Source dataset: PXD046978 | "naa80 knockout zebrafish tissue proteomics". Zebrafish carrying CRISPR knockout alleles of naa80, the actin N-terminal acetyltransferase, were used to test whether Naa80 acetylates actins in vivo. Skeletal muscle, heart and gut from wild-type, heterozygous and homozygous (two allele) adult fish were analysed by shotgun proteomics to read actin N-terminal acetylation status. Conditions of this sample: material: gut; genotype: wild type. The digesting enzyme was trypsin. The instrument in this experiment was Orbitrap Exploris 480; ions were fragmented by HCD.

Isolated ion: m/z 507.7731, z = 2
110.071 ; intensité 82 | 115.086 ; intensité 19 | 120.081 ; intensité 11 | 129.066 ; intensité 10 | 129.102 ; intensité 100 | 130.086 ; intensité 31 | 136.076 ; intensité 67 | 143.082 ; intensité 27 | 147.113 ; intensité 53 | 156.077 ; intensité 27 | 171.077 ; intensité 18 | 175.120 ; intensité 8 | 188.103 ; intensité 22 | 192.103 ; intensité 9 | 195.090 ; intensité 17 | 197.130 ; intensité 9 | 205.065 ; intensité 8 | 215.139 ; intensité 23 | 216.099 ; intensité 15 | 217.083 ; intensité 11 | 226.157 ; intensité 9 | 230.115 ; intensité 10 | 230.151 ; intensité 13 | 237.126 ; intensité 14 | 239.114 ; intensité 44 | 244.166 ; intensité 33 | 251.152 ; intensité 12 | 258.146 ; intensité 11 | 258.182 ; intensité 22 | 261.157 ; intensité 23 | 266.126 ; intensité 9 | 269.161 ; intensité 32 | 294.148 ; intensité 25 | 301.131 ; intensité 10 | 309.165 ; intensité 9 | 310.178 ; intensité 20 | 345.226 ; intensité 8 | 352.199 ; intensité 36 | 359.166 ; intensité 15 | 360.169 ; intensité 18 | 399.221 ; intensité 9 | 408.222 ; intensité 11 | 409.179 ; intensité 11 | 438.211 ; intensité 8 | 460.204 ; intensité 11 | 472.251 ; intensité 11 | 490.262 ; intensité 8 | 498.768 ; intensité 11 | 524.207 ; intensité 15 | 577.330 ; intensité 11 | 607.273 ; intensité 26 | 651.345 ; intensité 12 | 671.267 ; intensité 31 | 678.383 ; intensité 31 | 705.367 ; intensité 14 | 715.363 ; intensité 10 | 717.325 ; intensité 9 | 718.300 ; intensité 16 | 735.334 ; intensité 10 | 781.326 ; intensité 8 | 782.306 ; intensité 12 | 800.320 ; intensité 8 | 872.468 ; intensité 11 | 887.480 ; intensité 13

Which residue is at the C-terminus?
Lysine, i.e. K.

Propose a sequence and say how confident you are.
AAGHTGPLYK
Posterior probability: 99%

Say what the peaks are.
110.071 [imm. H], 115.086 [a2], 129.102 [y1-H2O], 130.086 [y1-NH3], 136.076 [imm. Y], 143.082 [b2], 147.113 [y1], 239.114 [b6-H2O++], 266.126 [int AGH], 310.178 [y2], 399.221 [y7-H2O++], 408.222 [y7++], 438.211 [b5], 472.251 [y9++], 498.768 [p-H2O++], 577.330 [y5], 678.383 [y6], 705.367 [b8], 872.468 [y8]